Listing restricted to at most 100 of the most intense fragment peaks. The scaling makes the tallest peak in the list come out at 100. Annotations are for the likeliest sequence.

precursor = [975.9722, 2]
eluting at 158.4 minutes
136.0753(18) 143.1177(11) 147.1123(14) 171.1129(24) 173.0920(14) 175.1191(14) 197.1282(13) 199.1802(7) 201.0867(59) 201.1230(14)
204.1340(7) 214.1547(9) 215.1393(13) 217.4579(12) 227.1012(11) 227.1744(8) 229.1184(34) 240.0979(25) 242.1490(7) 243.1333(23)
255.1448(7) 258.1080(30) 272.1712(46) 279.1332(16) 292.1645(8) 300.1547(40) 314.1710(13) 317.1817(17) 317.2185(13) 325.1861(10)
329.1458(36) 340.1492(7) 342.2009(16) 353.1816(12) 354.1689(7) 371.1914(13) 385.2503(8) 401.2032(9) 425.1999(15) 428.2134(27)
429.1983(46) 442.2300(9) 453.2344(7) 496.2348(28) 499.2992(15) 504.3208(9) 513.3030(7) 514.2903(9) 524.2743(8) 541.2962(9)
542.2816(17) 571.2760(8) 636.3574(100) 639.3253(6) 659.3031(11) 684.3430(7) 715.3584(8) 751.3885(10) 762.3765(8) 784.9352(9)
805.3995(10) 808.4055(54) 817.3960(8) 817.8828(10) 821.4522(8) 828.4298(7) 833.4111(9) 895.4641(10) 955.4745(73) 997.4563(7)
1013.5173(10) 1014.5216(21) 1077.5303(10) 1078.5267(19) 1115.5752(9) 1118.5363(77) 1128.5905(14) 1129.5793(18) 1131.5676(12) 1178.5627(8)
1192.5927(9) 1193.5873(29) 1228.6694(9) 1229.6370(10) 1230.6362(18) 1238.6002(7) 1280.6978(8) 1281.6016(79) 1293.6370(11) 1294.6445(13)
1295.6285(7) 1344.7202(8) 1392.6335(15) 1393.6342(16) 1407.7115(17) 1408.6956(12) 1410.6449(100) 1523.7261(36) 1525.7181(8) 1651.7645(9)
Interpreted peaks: y1 +R 175.1191 | y2 +P 272.1712 | y4 +NL 499.2992 | y5 +H 636.3574 | y6 +D 751.3885 | y7 +G 808.4055 | y8 +F 955.4745 | y9 +Y 1118.5363 | y10 +Y 1281.6016 | y11 +E 1410.6449 | y12 +I 1523.7261 | b2 +VA 171.1129 | b3 +E 300.1547 | b4 +Q 428.2134 | b5 +I 541.2962 | b7 +EY 833.4111 | y2-NH3 255.1448 | y11-H2O 1392.6335 | y13-H2O^2+ 817.3960 | y13-NH3^2+ 817.8828 | b5-NH3 524.2743 | a2 143.1177 | a5 513.3030 | internal AE-CO 173.0920 | internal AE 201.0867 | internal QI-CO 214.1547 | internal IE-CO 215.1393 | internal EQ-H2O 240.0979 | internal QI 242.1490 | internal IE 243.1333 | internal EQ 258.1080 | internal NLP 325.1861 | internal AEQ 329.1458 | internal EQI-H2O 353.1816 | internal EQI 371.1914 | internal AEQI 442.2300 | immonium Y 136.0753 | y11-H2O M+1 1393.6342
Suggested sequence: VAEQIEYYFGDHNLPR
Certainty: 0.99
Modifications: none
Calculated monoisotopic mass: 1949.9272 Da
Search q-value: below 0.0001
Neutral mass: 1949.930 Da
Order not shown by the fragments: V1-A2, N13-L14

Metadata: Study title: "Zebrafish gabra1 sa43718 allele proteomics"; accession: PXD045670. Species of origin: Danio rerio. The sample: material: whole brain homogenate. The enzyme used for digestion was trypsin. Acquisition was done on Q Exactive.